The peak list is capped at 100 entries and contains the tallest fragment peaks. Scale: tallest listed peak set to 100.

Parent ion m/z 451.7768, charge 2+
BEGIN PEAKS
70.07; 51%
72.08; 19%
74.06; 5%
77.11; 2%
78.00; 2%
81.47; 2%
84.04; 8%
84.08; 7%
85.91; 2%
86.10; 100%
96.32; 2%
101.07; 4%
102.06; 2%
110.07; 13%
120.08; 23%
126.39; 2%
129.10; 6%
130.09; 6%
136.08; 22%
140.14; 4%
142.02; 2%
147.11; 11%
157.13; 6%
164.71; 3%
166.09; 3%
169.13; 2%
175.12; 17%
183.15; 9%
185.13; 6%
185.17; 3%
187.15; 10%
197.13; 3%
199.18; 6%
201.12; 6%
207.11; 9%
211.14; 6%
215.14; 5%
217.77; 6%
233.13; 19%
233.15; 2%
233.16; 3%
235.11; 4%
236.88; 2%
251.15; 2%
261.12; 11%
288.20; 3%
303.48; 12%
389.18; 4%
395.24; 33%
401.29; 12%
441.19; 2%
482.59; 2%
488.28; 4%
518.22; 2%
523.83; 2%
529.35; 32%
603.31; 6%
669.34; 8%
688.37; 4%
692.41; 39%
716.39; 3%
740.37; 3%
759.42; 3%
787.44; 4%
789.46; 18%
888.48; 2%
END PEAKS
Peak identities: {"86.10": "Imm-L/I", "70.07": "Imm-P", "692.41": "y5", "395.24": "y6++", "529.35": "y4", "136.08": "Imm-Y", "233.13": "internal PY-CO", "789.46": "y6", "175.12": "y1", "401.29": "y3", "261.12": "internal PY", "183.15": "a2", "84.04": "Imm-Q-NH3", "211.14": "b2", "389.18": "internal PYQ", "101.07": "Imm-Q", "288.20": "y2"}
Candidates, best first:
  LPYQILR (prob. 99%)
Share of listed intensity explained: 60%
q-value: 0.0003
Protein match: Protein purity of essence (poe, Q9VLT5)
Neutral mass: 901.539 Da

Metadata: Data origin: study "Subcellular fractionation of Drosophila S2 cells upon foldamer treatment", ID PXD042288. Sample organism: Drosophila melanogaster. Cells were separated with a subcellular protein fractionation kit with an adapted MNase step, then digested by iST with SP3. Peptides were run on nanoLC C18 with a 50-min gradient and DDA on a Q Exactive HF or Orbitrap Exploris 480. Digestion: trypsin. How were the spectra acquired? On Q Exactive HF, using HCD.